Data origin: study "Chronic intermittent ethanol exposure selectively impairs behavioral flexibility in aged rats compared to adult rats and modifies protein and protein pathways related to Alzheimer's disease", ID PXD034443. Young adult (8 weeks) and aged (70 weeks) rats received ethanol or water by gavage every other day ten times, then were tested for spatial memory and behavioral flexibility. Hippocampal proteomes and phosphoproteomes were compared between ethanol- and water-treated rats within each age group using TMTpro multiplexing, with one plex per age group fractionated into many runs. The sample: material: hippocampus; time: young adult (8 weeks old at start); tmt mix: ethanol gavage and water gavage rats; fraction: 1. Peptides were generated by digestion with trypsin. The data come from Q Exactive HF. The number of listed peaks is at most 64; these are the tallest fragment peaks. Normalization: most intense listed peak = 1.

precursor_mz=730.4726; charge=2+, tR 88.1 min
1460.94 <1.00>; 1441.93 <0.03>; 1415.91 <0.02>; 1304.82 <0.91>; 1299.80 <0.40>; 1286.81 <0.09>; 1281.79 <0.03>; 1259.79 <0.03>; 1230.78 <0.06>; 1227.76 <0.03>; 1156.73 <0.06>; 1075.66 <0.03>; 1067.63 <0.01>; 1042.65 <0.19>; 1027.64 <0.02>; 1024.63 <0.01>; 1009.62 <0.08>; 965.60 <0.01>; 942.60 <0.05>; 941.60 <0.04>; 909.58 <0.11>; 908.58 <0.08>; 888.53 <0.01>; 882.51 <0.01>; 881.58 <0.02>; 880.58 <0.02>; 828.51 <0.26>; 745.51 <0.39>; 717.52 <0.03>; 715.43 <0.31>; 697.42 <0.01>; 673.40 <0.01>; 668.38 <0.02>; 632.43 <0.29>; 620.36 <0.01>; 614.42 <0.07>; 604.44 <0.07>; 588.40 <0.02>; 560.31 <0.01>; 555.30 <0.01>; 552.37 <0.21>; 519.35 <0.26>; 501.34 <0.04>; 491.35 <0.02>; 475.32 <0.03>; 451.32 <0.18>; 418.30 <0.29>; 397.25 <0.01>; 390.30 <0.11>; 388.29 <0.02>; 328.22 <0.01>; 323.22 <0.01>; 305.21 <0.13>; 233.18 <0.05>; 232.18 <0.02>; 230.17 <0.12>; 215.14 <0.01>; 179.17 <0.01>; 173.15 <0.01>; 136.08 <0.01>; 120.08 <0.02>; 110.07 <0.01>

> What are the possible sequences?
(+304.21)-LTILYTK(+304.21) [0.99]

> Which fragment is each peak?
451.32 y1; 552.37 y2; 715.43 y3; 828.51 y4; 941.60 y5; 1042.65 y6; 418.30 b1; 519.35 b2; 632.43 b3; 745.51 b4; 908.58 b5; 1009.62 b6; 697.42 y3-H2O; 1024.63 y6-H2O; 501.34 b2-H2O; 614.42 b3-H2O; 390.30 a1; 491.35 a2; 604.44 a3; 717.52 a4; 880.58 a5; 215.14 TI internal; 328.22 TIL internal; 136.08 Imm-Y; 305.21 tag ion; 881.58 a5 isotope; 942.60 y5 isotope

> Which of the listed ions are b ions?
b1, b2, b3, b4, b5 and b6.

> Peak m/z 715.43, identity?
m/z: 715.43 | Ion: y3 | Description: the last 3 residues (YTK), charge 1+